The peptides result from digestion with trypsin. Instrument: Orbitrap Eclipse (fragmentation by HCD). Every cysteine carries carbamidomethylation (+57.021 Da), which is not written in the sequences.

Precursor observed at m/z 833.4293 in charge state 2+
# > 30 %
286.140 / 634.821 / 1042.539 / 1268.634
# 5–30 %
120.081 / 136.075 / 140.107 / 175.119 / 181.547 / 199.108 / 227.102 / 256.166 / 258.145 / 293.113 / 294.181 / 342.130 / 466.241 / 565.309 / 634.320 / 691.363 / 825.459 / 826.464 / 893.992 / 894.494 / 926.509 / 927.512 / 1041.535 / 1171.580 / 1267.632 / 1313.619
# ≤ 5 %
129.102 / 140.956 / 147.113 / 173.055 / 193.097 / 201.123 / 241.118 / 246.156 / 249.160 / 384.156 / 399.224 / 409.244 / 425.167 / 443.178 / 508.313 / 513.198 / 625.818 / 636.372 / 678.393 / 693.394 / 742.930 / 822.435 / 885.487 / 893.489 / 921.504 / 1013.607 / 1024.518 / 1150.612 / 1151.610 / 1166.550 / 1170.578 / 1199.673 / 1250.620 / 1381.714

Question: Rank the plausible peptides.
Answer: DGLLPEN(+0.98)TFIVGYAR [0.99]

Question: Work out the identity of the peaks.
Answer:
* 286.140 = b3
* 1267.632 = y11
* 1041.535 = y9
* 926.509 = y8
* 136.075 = imm(Y)
* 258.145 = a3
* 634.320 = y11^2+
* 565.309 = y5
* 466.241 = y4
* 175.119 = y1
* 825.459 = y7
* 120.081 = imm(F)
* 342.130 = internal PEN(+0.98)
* 1170.578 = y10
* 678.393 = y6
* 173.055 = b2
* 399.224 = b4
* 246.156 = y2
* 443.178 = internal PEN(+0.98)T
* 1024.518 = y9-NH3

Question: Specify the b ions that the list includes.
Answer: b2, b3 and b4.

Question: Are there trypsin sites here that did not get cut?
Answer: None present.

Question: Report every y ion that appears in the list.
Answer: y1, y2, y4, y5, y6, y7, y8, y9, y10 and y11.